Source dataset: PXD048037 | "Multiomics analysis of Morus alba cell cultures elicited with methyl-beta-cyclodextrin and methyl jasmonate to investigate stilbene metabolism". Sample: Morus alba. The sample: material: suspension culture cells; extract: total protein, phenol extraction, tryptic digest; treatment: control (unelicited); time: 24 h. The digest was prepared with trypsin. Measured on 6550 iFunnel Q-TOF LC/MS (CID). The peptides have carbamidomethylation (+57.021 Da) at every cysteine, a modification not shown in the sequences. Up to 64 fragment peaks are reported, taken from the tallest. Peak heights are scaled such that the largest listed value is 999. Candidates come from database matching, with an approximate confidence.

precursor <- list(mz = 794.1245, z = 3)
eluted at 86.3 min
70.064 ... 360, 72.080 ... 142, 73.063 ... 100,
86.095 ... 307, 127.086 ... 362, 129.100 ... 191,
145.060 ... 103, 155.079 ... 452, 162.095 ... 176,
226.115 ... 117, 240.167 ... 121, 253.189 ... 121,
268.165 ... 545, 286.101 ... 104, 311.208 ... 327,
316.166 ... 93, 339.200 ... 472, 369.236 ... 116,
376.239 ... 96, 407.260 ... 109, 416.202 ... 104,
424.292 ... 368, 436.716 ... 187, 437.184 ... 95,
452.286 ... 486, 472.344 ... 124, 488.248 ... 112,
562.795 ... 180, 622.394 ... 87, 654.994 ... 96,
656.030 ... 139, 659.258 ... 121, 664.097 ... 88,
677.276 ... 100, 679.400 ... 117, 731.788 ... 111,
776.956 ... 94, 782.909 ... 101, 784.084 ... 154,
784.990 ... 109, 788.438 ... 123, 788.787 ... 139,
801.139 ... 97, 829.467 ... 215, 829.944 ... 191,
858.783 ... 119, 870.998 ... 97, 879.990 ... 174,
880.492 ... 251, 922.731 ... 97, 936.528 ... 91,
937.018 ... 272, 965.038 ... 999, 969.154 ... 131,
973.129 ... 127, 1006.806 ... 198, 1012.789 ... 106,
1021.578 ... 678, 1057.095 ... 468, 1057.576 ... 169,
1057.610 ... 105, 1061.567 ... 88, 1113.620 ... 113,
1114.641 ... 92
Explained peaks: {"472.34": "y4", "829.47": "y16^2+", "879.99": "y17^2+ +T", "936.53": "y18^2+ +I", "965.04": "y19^2+ +G", "1021.58": "y20^2+ +I", "1057.10": "y21^2+ +A", "1113.62": "y22^2+ +L", "155.08": "b2 +GP", "268.17": "b3 +L", "339.20": "b4 +A", "452.29": "b5 +I", "622.39": "b7 +GI", "127.09": "a2", "240.17": "a3", "311.21": "a4", "424.29": "a5", "788.44": "precursor-17^3+", "145.06": "internal SG", "70.06": "imm P", "72.08": "imm V", "86.10": "imm L/I", "880.49": "y17^2+ M+1"}
Best candidate: GPLAIGITSGASTPDKVVEDVLIK, probability 90%
Error: +10.7 ppm | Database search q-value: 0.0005 | Measured neutral mass: 2379.352 Da | Stretches of unproven order: G1-P2, S9-D20, V21-K24